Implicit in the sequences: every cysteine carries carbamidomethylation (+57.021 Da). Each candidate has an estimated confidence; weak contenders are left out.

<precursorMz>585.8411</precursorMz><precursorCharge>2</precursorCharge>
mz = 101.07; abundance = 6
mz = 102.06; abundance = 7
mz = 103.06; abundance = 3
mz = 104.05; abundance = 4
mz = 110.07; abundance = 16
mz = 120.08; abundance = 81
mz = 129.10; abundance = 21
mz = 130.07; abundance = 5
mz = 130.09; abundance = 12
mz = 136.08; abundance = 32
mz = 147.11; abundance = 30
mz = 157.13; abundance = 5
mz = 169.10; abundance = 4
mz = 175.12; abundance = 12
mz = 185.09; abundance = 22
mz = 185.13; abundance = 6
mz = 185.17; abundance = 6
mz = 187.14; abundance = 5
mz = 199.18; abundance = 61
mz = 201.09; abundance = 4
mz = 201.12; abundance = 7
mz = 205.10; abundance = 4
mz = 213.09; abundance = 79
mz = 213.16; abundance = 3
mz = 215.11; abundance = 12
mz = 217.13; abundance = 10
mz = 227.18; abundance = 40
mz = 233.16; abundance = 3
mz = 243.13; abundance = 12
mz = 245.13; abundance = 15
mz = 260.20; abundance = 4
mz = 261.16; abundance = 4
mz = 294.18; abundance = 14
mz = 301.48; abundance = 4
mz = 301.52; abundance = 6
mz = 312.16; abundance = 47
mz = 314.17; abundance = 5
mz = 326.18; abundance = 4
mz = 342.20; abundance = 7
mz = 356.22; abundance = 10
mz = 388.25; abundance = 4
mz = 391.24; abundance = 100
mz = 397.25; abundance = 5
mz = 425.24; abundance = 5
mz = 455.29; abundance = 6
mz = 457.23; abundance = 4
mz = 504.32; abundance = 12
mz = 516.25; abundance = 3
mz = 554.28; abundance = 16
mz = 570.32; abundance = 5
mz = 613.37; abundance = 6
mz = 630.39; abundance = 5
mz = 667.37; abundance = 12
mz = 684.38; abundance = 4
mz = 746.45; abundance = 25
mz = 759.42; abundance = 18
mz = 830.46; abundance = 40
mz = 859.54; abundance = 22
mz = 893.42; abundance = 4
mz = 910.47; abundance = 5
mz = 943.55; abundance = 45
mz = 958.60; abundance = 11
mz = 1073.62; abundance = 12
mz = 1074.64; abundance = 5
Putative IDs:
1. PDVIEIIPFK (secure)
Modified residues: none | Molecular formula: C57H91N11O15 | Calculated monoisotopic mass: 1169.6696 Da | Matched intensity: 71% | From protein: DLG associated protein 5 (DLGAP5, A0A8V0Z0R6) | Location: 261-270 | Taxon: Gallus gallus | Residues the ladder does not order: none
Fragment matches:
mz = 101.07; abundance = 6; label = none
mz = 102.06; abundance = 7; label = Imm-E
mz = 103.06; abundance = 3; label = none
mz = 104.05; abundance = 4; label = none
mz = 110.07; abundance = 16; label = none
mz = 120.08; abundance = 81; label = Imm-F
mz = 129.10; abundance = 21; label = y1-H2O
mz = 130.07; abundance = 5; label = none
mz = 130.09; abundance = 12; label = y1-NH3
mz = 136.08; abundance = 32; label = none
mz = 147.11; abundance = 30; label = y1
mz = 157.13; abundance = 5; label = none
mz = 169.10; abundance = 4; label = none
mz = 175.12; abundance = 12; label = none
mz = 185.09; abundance = 22; label = a2
mz = 185.13; abundance = 6; label = none
mz = 185.17; abundance = 6; label = int VI-CO
mz = 187.14; abundance = 5; label = none
mz = 199.18; abundance = 61; label = int II-CO
mz = 201.09; abundance = 4; label = none
mz = 201.12; abundance = 7; label = none
mz = 205.10; abundance = 4; label = none
mz = 213.09; abundance = 79; label = b2
mz = 213.16; abundance = 3; label = int VI
mz = 215.11; abundance = 12; label = none
mz = 217.13; abundance = 10; label = int PF-CO
mz = 227.18; abundance = 40; label = int II
mz = 233.16; abundance = 3; label = none
mz = 243.13; abundance = 12; label = int IE
mz = 245.13; abundance = 15; label = int PF
mz = 260.20; abundance = 4; label = none
mz = 261.16; abundance = 4; label = none
mz = 294.18; abundance = 14; label = y2
mz = 301.48; abundance = 4; label = none
mz = 301.52; abundance = 6; label = none
mz = 312.16; abundance = 47; label = b3
mz = 314.17; abundance = 5; label = none
mz = 326.18; abundance = 4; label = none
mz = 342.20; abundance = 7; label = int VIE
mz = 356.22; abundance = 10; label = int IEI
mz = 388.25; abundance = 4; label = none
mz = 391.24; abundance = 100; label = y3
mz = 397.25; abundance = 5; label = a4
mz = 425.24; abundance = 5; label = b4
mz = 455.29; abundance = 6; label = int VIEI
mz = 457.23; abundance = 4; label = int DVIE
mz = 504.32; abundance = 12; label = y4
mz = 516.25; abundance = 3; label = none
mz = 554.28; abundance = 16; label = b5
mz = 570.32; abundance = 5; label = none
mz = 613.37; abundance = 6; label = none
mz = 630.39; abundance = 5; label = none
mz = 667.37; abundance = 12; label = b6
mz = 684.38; abundance = 4; label = none
mz = 746.45; abundance = 25; label = y6
mz = 759.42; abundance = 18; label = none
mz = 830.46; abundance = 40; label = none
mz = 859.54; abundance = 22; label = y7
mz = 893.42; abundance = 4; label = none
mz = 910.47; abundance = 5; label = none
mz = 943.55; abundance = 45; label = none
mz = 958.60; abundance = 11; label = y8
mz = 1073.62; abundance = 12; label = y9
mz = 1074.64; abundance = 5; label = none

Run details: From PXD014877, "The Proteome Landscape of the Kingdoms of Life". The sample: organism: Gallus gallus; fraction: high-pH fraction 7. enzyme=trypsin. The spectra come from Q Exactive, and fragmentation was by HCD.